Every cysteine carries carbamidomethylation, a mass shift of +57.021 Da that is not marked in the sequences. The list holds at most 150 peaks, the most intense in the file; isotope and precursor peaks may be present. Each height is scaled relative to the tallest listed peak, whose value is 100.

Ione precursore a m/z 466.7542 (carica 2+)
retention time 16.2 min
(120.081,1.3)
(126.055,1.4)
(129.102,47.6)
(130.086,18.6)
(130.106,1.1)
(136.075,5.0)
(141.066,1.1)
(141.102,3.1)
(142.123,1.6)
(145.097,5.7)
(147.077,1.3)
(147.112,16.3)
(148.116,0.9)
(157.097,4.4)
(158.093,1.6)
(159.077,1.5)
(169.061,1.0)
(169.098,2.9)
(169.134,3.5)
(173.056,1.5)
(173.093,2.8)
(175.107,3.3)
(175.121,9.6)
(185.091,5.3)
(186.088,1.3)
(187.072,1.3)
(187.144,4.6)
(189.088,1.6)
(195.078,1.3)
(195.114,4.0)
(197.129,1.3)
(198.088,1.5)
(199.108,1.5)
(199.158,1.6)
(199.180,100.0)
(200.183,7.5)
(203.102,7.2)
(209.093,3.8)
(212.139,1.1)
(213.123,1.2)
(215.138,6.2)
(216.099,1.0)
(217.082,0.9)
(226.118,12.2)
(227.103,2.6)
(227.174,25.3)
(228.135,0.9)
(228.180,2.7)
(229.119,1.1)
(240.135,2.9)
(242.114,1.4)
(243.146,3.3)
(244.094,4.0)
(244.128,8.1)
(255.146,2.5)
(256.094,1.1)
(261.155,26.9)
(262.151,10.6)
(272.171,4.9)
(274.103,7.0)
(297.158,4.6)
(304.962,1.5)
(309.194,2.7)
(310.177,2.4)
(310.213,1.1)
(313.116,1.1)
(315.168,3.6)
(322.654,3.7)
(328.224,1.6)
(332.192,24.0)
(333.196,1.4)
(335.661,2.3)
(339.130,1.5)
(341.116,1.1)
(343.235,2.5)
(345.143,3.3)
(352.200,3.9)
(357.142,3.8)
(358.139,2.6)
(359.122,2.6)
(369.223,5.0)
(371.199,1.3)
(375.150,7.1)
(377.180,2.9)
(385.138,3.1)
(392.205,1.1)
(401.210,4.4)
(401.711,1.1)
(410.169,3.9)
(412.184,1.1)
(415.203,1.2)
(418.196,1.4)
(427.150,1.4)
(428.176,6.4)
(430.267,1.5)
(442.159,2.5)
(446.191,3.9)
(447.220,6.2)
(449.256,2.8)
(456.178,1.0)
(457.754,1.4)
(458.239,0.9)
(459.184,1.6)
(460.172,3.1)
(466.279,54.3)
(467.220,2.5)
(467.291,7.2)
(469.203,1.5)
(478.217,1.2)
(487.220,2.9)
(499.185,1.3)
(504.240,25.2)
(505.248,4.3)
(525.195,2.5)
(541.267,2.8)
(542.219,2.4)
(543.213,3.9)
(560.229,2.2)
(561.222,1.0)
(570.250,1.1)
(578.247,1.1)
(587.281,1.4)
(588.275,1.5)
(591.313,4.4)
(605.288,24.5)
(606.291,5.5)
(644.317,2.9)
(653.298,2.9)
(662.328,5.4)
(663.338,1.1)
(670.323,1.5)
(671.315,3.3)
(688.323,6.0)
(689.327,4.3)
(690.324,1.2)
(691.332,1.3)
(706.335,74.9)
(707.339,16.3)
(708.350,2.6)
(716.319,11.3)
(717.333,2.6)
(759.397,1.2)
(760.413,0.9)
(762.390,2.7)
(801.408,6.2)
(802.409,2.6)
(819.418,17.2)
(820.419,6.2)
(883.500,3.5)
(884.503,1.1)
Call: ILTTGDANK 0.99
Monoisotopic mass: 931.4975 Da | Mass error: -3.9 ppm | From protein: Disintegrin and metalloproteinase domain-containing protein 2 (Adam2, Q60718) | Observed mass: 931.494 Da
Explained peaks: y1 +K 147.112, y2 +N 261.155, y3 +A 332.192, y4 +D 447.220, y5 +G 504.240, y6 +T 605.288, y7 +T 706.335, y8 +L 819.418, b2 +IL 227.174, b3 +T 328.224, y1-H2O 129.102, y1-NH3 130.086, y2-H2O 243.146, y2-NH3 244.128, y3-NH3 315.168, y6-H2O 587.281, y7-H2O 688.323, y8-H2O 801.408, y8-H2O 2+ 401.210, b3-H2O 310.213, a2 199.180, precursor-H2O 2+ 457.754, precursor-NH3 2+ 458.239, internal TG-H2O 141.066, internal AN-CO 158.093, internal TG 159.077, internal GD 173.056, internal TT-CO 175.107, internal TT-H2O 185.091, internal AN 186.088, internal DA 187.072, internal LT-CO 187.144, internal LT-H2O 197.129, internal TT 203.102, internal LT 215.138, internal GDA 244.094, internal TGD-H2O 256.094, internal TGD 274.103, internal TGDA 345.143, internal TTGD 375.150, y1-H2O iso1 130.106, y1 iso1 148.116, a2 iso1 200.183, b2 iso1 228.180, y3 iso1 333.196, y8-H2O 2+ iso1 401.711, y6 iso1 606.291, y7-H2O iso1 689.327, y7-H2O iso2 690.324, y7 iso1 707.339, y8-H2O iso1 802.409, y8 iso1 820.419

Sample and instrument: The sample derives from Mus musculus. Sample conditions: material: male germ cells; time: round spermatids; fraction: fraction 1. Enzyme: trypsin. The fragmentation method was HCD, and the measurements were made on Q Exactive HF.